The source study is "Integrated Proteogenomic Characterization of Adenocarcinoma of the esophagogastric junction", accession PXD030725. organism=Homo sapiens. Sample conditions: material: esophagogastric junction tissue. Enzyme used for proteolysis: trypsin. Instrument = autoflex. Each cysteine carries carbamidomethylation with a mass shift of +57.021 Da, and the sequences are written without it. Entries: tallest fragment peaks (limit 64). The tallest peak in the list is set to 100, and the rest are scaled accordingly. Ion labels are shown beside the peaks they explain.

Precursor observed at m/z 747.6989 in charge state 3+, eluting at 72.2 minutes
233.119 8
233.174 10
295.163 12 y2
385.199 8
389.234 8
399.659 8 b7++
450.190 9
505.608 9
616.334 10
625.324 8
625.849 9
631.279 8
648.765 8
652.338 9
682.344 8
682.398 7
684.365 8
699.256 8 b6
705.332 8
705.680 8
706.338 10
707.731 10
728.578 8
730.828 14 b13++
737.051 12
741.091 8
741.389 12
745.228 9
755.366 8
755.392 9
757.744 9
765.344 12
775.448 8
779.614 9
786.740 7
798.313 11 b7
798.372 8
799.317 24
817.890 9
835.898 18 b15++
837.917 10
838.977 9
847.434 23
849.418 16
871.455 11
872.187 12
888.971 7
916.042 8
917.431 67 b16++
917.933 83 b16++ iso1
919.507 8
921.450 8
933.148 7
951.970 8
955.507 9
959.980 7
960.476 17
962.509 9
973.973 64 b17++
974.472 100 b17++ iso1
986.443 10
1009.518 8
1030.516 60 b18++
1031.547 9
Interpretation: AQSHDCVPVLSEHPLYILY
Reliability: 75%
Other contenders: none of these (confidence 25%)
Observed mass: 2240.075 Da